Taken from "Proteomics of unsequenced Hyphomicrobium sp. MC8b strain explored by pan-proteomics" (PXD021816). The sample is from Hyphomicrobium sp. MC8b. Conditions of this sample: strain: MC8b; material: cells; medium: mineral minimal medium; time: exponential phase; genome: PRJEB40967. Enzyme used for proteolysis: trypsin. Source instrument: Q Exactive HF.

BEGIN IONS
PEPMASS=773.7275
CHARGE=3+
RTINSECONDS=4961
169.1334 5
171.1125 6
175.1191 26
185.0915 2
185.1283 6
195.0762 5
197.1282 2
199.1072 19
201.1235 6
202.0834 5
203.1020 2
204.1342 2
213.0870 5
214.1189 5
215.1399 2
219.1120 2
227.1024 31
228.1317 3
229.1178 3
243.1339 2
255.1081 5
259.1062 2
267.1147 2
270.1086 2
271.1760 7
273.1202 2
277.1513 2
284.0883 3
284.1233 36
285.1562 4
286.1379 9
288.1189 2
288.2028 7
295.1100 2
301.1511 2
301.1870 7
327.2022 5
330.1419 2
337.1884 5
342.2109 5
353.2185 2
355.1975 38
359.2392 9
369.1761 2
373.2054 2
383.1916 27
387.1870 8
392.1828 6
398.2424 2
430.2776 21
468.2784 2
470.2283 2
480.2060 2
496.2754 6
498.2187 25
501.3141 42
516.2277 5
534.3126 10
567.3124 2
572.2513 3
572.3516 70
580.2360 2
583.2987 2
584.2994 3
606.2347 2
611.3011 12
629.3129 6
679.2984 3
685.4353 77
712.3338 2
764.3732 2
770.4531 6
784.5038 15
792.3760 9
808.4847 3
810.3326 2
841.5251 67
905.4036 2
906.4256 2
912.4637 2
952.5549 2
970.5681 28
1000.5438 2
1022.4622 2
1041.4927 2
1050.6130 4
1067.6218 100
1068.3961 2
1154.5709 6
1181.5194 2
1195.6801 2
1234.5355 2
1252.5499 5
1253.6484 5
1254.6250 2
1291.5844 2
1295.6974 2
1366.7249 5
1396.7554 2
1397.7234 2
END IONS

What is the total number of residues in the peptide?
The peptide has 24 residues.

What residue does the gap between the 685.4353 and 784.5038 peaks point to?
It works out to 99.0685, which fits valine (V) (residue mass 99.0684).

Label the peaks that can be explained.
1067.6218 (y11); 685.4353 (y7); 572.3516 (y6); 841.5251 (y9); 501.3141 (y5); 284.1233 (int PEG); 227.1024 (int PE); 970.5681 (y10); 383.1916 (b4-18); 175.1191 (y1); 498.2187 (b5-18); 430.2776 (y4); 199.1072 (int PE-28); 784.5038 (y8); 611.3011 (b6-18); 534.3126 (y11^2+); 359.2392 (y3); 286.1379 (int GID); 792.3760 (b7); 387.1870 (int TGID); 271.1760 (y2-17); 288.2028 (y2); 201.1235 (int ID-28); 629.3129 (b6); 185.1283 (int LA); 392.1828 (int DIY); 496.2754 (int PEGVL); 171.1125 (int GI); 327.2022 (int LAAA); 213.0870 (b2-18); 516.2277 (b5); 1252.5499 (b13); 202.0834 (int GSG); 214.1189 (int AAA); 342.2109 (y3-17); 285.1562 (int AAAA); 229.1178 (int ID); 267.1147 (int YM-28); 295.1100 (int YM); 952.5549 (y10-18); 567.3124 (int PEGVLA); 270.1086 (b3-18); 203.1020 (a2); 1195.6801 (y13); 273.1202 (int SGGA); 905.4036 (b8-18); 1181.5194 (b12); 1234.5355 (b13-18); 288.1189 (b3); 1396.7554 (y16)

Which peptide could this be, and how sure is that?
- ETGIDIYMGSGGAPEGVLAAAALR: secure, 99%

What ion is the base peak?
At m/z 1067.6218 the ion is y11, which denotes the last 11 residues (PEGVLAAAALR), charge 1+.